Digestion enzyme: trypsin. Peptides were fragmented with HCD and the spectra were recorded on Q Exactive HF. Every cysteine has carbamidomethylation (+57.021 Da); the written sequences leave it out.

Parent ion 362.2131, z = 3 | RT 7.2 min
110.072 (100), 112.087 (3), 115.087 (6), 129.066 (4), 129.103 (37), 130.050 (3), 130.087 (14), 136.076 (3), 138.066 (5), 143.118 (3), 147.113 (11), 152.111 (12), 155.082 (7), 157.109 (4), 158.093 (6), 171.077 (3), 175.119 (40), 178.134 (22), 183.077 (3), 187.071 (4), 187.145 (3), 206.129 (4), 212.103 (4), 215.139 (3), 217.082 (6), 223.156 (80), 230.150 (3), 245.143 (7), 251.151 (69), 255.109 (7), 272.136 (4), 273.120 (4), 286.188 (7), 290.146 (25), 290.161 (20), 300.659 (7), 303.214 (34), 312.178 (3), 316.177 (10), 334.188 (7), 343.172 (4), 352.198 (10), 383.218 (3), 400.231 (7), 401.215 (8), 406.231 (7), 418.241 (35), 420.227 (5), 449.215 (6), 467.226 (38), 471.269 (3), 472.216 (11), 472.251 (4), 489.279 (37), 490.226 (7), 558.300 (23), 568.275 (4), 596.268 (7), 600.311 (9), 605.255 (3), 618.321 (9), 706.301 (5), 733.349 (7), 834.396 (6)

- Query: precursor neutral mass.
  Neutral mass: 1083.617 Da; formula: (m/z − 1.00728) × 3.

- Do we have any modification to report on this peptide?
  No reportable modification.

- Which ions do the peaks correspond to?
  * 112.087 = imm. R-NH3
* 152.111 = y2²⁺
* 157.109 = y1-H2O
* 158.093 = y1-NH3
* 175.119 = y1
* 245.143 = y4²⁺
* 286.188 = y2-NH3
* 300.659 = y5-NH3²⁺
* 303.214 = y2
* 400.231 = y3-H2O
* 401.215 = y3-NH3
* 418.241 = y3
* 471.269 = y4-H2O
* 472.251 = y4-NH3
* 489.279 = y4
* 600.311 = y5-NH3

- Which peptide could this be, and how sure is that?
  KPNKQADKR
Match probability: 99%

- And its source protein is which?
  RNA ligase 1 (Rlig1, Q8BHN7), residues 81 to 89.